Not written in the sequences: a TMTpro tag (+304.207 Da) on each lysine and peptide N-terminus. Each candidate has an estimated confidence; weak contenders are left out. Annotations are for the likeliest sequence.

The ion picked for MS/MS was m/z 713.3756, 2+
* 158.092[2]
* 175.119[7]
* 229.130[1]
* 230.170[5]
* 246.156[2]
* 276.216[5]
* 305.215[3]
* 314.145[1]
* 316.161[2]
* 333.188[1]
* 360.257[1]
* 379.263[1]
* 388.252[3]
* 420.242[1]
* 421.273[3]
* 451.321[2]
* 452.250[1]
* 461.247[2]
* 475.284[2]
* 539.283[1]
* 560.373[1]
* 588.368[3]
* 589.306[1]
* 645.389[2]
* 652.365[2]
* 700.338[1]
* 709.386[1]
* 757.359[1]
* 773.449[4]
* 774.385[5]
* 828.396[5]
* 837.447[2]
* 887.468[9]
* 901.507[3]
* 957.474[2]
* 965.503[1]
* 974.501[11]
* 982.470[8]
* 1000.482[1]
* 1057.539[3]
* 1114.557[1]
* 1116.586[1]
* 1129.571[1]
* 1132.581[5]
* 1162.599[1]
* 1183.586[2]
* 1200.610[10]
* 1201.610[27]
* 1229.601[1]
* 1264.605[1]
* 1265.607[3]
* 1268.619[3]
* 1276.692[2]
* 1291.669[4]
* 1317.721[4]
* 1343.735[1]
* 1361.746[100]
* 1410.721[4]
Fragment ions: y9 at 974.50, y8 at 887.47, y1 at 175.12, y7 at 774.39, b5-CH4SO at 773.45, b3-CH4SO at 588.37, cleaved tag at 305.22, b6-CH4SO at 901.51, y9-NH3 at 957.47, b3 at 652.37, b4-CH4SO at 645.39, b2-CH4SO at 475.28, y1-NH3 at 158.09, b5 at 837.45, y4 at 461.25, y2 at 246.16, y3-NH3 at 316.16, y5 at 589.31, b1 at 452.25, y3 at 333.19, b6 at 965.50, b2 at 539.28, y6-NH3 at 700.34, b4 at 709.39, y2-NH3 at 229.13, GQQ internal at 314.15, y7-NH3 at 757.36
Hits:
1. M(ox)SLGQQQSAR | confident
Mods: oxidation on M1; Calculated mass: 1424.7367 Da; Source protein: LIM and cysteine-rich domains protein 1 (Lmcd1, Q8VEE1); Observed mass: 1424.737 Da

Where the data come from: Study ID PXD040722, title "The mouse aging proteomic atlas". The specimen is from Mus musculus. Recorded for this sample: strain: C57BL/6J; genotype: wild type; mixed in run: ages 6, 15, 24 and 30 months. Enzyme: trypsin. The mass spectrometer used for acquisition was Orbitrap Fusion Lumos.